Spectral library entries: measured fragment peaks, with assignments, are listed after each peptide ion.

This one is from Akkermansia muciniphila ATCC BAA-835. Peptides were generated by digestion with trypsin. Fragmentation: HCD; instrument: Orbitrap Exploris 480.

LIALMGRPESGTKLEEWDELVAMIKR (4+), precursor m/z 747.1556
	m/z 102.06; rel 6; ion imm(E)
	m/z 104.05; rel 6; ion imm(M)
	m/z 110.07; rel 7
	m/z 120.08; rel 10
	m/z 129.10; rel 21
	m/z 136.08; rel 11
	m/z 157.13; rel 9; ion internal-IA-CO
	m/z 159.09; rel 6; ion imm(W)
	m/z 175.12; rel 12; ion y1+
	m/z 185.13; rel 9; ion internal-IA
	m/z 185.16; rel 13; ion internal-LV-CO
	m/z 199.18; rel 71; ion a2+
	m/z 213.16; rel 8; ion internal-LV
	m/z 227.18; rel 32; ion b2+
	m/z 272.17; rel 55
	m/z 298.21; rel 18; ion b3+
	m/z 359.23; rel 5; ion y6++
	m/z 416.30; rel 6; ion y3+
	m/z 430.23; rel 6
	m/z 547.34; rel 12; ion y4+
	m/z 618.38; rel 33; ion y5+
	m/z 628.34; rel 5
	m/z 685.86; rel 6
	m/z 686.36; rel 6; ion y11-H2O++
	m/z 717.45; rel 23; ion y6+
	m/z 718.43; rel 7
	m/z 719.13; rel 5
	m/z 735.36; rel 7
	m/z 737.39; rel 5
	m/z 741.41; rel 5
	m/z 743.92; rel 5
	m/z 744.70; rel 6
	m/z 744.84; rel 6
	m/z 750.39; rel 6
	m/z 815.43; rel 11; ion y21+++
	m/z 830.54; rel 7; ion y7+
	m/z 834.43; rel 10
	m/z 835.45; rel 8
	m/z 837.80; rel 8
	m/z 837.97; rel 15
	m/z 843.43; rel 6
	m/z 859.11; rel 18; ion y22+++
	m/z 893.48; rel 8
	m/z 896.80; rel 20; ion y23+++
	m/z 897.77; rel 6
	m/z 900.94; rel 9
	m/z 914.48; rel 6
	m/z 914.81; rel 11
	m/z 920.48; rel 100; ion y24+++
	m/z 921.78; rel 8
	m/z 958.18; rel 10; ion y25+++
	m/z 958.51; rel 20
	m/z 959.57; rel 11; ion y8+
	m/z 965.45; rel 8
	m/z 965.97; rel 6
	m/z 1000.49; rel 8
	m/z 1014.02; rel 5; ion b18++
	m/z 1022.00; rel 6
	m/z 1028.54; rel 5
	m/z 1074.60; rel 13; ion y9+
	m/z 1078.54; rel 11; ion b19++
	m/z 1260.65; rel 8
	m/z 1261.68; rel 5
	m/z 1389.73; rel 5; ion y11+
Est. probability: 99%

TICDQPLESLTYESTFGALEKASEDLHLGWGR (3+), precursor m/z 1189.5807
	m/z 101.07; rel 9; ion imm(Q)
	m/z 110.07; rel 5; ion imm(H)
	m/z 129.10; rel 11
	m/z 183.15; rel 6
	m/z 187.14; rel 77; ion a2+
	m/z 215.14; rel 38; ion b2+
	m/z 219.04; rel 7; ion internal-CD
	m/z 236.07; rel 6
	m/z 318.15; rel 13; ion b3+
	m/z 340.19; rel 12; ion internal-PLE
	m/z 347.10; rel 14; ion internal-CDQ
	m/z 430.14; rel 13
	m/z 433.17; rel 15; ion b4+
	m/z 448.15; rel 9
	m/z 450.20; rel 24
	m/z 475.24; rel 14; ion y4+
	m/z 543.22; rel 19; ion b5-H2O+
	m/z 561.23; rel 25; ion b5+
	m/z 588.33; rel 10; ion y5+
	m/z 725.38; rel 10; ion y6+
	m/z 814.49; rel 7
	m/z 838.47; rel 20; ion y7+
	m/z 869.96; rel 6; ion y16++
	m/z 900.42; rel 6; ion b8+
	m/z 943.48; rel 6; ion y17++
	m/z 953.49; rel 5; ion y8+
	m/z 997.50; rel 6
	m/z 1002.84; rel 15
	m/z 1037.52; rel 14; ion y19++
	m/z 1038.01; rel 11
	m/z 1039.52; rel 8
	m/z 1040.17; rel 11
	m/z 1083.56; rel 5
	m/z 1102.04; rel 13; ion y20++
	m/z 1169.56; rel 14; ion y10+
	m/z 1170.59; rel 8
	m/z 1183.59; rel 21; ion y21++
	m/z 1184.56; rel 14; ion b11-NH3+
	m/z 1185.85; rel 8
	m/z 1223.65; rel 6
	m/z 1224.63; rel 5
	m/z 1234.11; rel 37; ion y22++
	m/z 1240.63; rel 10; ion y11+
	m/z 1241.61; rel 8
	m/z 1274.63; rel 5
	m/z 1290.67; rel 17
	m/z 1291.14; rel 27
	m/z 1291.62; rel 15
	m/z 1334.17; rel 48; ion y24++
	m/z 1357.79; rel 14
	m/z 1368.67; rel 8
	m/z 1389.69; rel 6; ion y25-H2O++
	m/z 1398.69; rel 27; ion y25++
	m/z 1455.23; rel 10; ion y26++
	m/z 1494.75; rel 9; ion y27-H2O++
	m/z 1497.77; rel 6; ion y13+
	m/z 1503.76; rel 100; ion y27++
	m/z 1559.26; rel 5; ion y28-NH3++
	m/z 1559.78; rel 12
	m/z 1568.29; rel 5
	m/z 1625.81; rel 6
	m/z 1668.79; rel 6
	m/z 1676.80; rel 9; ion y30++
	m/z 1677.30; rel 19; ion y30++ iso1
Est. probability: 99%

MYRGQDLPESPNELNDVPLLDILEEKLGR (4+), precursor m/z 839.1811
	m/z 120.08; rel 17
	m/z 129.10; rel 18
	m/z 136.08; rel 12; ion imm(Y)
	m/z 183.15; rel 7; ion internal-LP-CO
	m/z 199.11; rel 8; ion internal-PE-CO
	m/z 211.14; rel 9; ion internal-LP
	m/z 212.10; rel 13; ion internal-PN
	m/z 227.10; rel 24; ion internal-PE
	m/z 230.08; rel 9; ion internal-ND
	m/z 232.14; rel 8; ion y2+
	m/z 314.13; rel 23; ion internal-PES
	m/z 329.14; rel 10; ion internal-NDV
	m/z 341.14; rel 21; ion internal-PNE
	m/z 343.16; rel 12; ion internal-LND
	m/z 428.18; rel 9; ion internal-ESPN
	m/z 439.25; rel 18; ion internal-PLLD
	m/z 454.23; rel 11
	m/z 481.23; rel 8; ion b8++
	m/z 589.27; rel 7; ion b10++
	m/z 593.34; rel 7; ion y10++
	m/z 602.36; rel 11; ion y5+
	m/z 624.31; rel 11
	m/z 642.36; rel 15
	m/z 654.27; rel 12; ion internal-PESPNE
	m/z 683.30; rel 9; ion internal-PNELND
	m/z 698.41; rel 79; ion y12++
	m/z 720.72; rel 9
	m/z 726.40; rel 34; ion y19+++
	m/z 731.40; rel 23; ion y6+
	m/z 737.39; rel 11
	m/z 747.94; rel 16; ion y13++
	m/z 748.46; rel 13
	m/z 751.32; rel 60; ion b6+
	m/z 755.41; rel 9; ion y20+++
	m/z 759.33; rel 9; ion b13++
	m/z 782.37; rel 9
	m/z 805.45; rel 8; ion y14++
	m/z 805.97; rel 11
	m/z 830.92; rel 10
	m/z 831.11; rel 11
	m/z 831.44; rel 19
	m/z 844.49; rel 22; ion y7+
	m/z 862.48; rel 26; ion y15++
	m/z 864.40; rel 100; ion b7+
	m/z 884.46; rel 7
	m/z 919.03; rel 15; ion y16++
	m/z 919.53; rel 21; ion y16++ iso1
	m/z 955.49; rel 8
	m/z 957.57; rel 14; ion y8+
	m/z 1041.07; rel 12
	m/z 1072.60; rel 28; ion y9+
	m/z 1080.57; rel 9; ion y19-NH3++
	m/z 1088.56; rel 11
	m/z 1089.11; rel 26; ion y19++
	m/z 1089.58; rel 48
	m/z 1090.50; rel 35; ion b9+
	m/z 1133.10; rel 8
	m/z 1149.52; rel 10
	m/z 1159.53; rel 12; ion b10-H2O+
	m/z 1177.53; rel 51; ion b10+
	m/z 1185.68; rel 14; ion y10+
	m/z 1220.61; rel 8
	m/z 1246.64; rel 8
	m/z 1395.83; rel 57; ion y12+
Est. probability: 99%